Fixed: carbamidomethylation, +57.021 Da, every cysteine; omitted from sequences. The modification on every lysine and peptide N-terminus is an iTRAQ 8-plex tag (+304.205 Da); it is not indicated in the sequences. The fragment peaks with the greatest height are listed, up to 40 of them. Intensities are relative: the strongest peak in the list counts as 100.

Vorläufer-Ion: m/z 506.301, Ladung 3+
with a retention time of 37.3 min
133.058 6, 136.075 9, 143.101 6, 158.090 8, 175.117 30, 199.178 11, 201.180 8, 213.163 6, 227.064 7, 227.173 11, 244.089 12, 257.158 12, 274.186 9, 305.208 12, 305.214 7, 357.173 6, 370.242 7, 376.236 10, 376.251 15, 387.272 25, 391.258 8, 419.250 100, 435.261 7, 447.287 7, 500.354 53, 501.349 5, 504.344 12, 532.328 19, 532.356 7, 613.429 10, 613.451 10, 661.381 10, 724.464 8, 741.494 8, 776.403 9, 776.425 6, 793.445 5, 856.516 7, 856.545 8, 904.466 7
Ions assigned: 175.117 is y1, 274.186 is y2, 387.272 is y3, 500.354 is y4, 613.429 is y5, 741.494 is y6, 856.516 is y7, 419.250 is b1, 532.328 is b2, 661.381 is b3, 776.403 is b4, 904.466 is b5, 158.090 is y1-NH3, 257.158 is y2-NH3, 370.242 is y3-NH3, 724.464 is y6-NH3, 391.258 is a1, 504.344 is a2, 199.178 is internal-IL-CO, 227.173 is internal-IL, 244.089 is internal-DQ, 357.173 is internal-DQI, 305.208 is whole tag
First choice: NLEDQILLVR
Conf.: high, 99%
Also possible: none found
Mods: only the fixed ones
Molecular formula: C60[13C]7H117N18[15N]O20
Explained intensity: 75%
Protein match: IF rod domain-containing protein (SYNC, A0ABI8AMQ1)
Organism: Felis catus
Measured neutral mass: 1515.881 Da
Residues the ladder does not order: none

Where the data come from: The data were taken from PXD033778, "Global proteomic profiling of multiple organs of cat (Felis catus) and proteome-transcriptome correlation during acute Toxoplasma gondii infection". Taxonomy: Felis catus. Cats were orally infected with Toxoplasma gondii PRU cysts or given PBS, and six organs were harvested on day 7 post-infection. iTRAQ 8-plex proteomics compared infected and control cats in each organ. Recorded for this sample: time: 7 days post-infection. The sample was digested using trypsin. Instrument | TripleTOF 5600.